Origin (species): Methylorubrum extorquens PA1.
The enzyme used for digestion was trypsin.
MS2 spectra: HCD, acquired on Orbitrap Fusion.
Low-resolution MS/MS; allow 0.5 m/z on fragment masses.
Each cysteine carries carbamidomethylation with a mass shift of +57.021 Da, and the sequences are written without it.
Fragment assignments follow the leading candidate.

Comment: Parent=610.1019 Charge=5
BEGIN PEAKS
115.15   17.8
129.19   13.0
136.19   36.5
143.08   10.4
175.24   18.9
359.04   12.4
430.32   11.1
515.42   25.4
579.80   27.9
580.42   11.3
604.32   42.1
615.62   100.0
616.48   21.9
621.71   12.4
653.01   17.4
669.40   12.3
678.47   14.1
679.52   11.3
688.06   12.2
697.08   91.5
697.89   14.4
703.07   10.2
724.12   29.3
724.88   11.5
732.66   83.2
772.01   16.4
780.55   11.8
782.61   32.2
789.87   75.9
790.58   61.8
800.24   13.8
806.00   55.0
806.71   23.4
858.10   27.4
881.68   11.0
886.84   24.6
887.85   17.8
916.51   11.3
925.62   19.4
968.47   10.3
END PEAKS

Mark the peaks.
  115.15 a(2)
  136.19 Y immonium
  143.08 b(2)
  175.24 y(1)
  515.42 y(8)++
  579.80 y(9)++
  604.32 a(7)
  615.62 y(10)++
  669.40 b(14)-H2O++
  678.47 b(14)++
  697.08 y(11)++
  732.66 y(12)++
  789.87 y(13)++
  806.00 y(21)+++
  858.10 y(23)+++
  886.84 y(24)+++
  916.51 b(10)
  968.47 y(16)++

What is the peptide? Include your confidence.
  AAMDSGVAGRPVENIDAYAESLDRFVHR: 0.99

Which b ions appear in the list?
b2, b10 and b14.